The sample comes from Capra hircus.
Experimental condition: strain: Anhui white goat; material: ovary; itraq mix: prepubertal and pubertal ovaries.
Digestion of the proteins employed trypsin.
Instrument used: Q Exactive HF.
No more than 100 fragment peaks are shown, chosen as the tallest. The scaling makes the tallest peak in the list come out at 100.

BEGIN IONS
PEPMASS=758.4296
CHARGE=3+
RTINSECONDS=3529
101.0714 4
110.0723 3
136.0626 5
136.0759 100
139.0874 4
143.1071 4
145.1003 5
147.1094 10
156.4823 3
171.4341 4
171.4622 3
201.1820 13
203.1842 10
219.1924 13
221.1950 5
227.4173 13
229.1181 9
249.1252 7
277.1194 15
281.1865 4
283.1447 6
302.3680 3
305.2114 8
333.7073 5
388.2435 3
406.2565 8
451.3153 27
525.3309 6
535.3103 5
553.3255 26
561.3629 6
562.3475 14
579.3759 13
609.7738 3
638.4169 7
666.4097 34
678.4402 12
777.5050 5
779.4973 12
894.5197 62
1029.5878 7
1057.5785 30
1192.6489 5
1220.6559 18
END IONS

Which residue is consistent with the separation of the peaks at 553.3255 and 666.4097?
For a gap of 113.0842, the match is leucine or isoleucine (L/I), with residue mass 113.0841.

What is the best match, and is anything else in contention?
[iTRAQ8plex]-TFIIDYYFEVVQK[iTRAQ8plex] (confidence 99%)

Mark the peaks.
101.0714 Q immonium | 136.0759 Y immonium | 229.1181 internal ID | 305.2114 intact tag | 406.2565 b1 | 451.3153 y1 | 525.3309 a2 | 535.3103 b2-H2O | 553.3255 b2 | 561.3629 y2-H2O | 562.3475 y2-NH3 | 579.3759 y2 | 638.4169 a3 | 666.4097 b3 | 678.4402 y3 | 777.5050 y4 | 779.4973 b4 | 894.5197 b5 | 1029.5878 a6 | 1057.5785 b6 | 1192.6489 a7 | 1220.6559 b7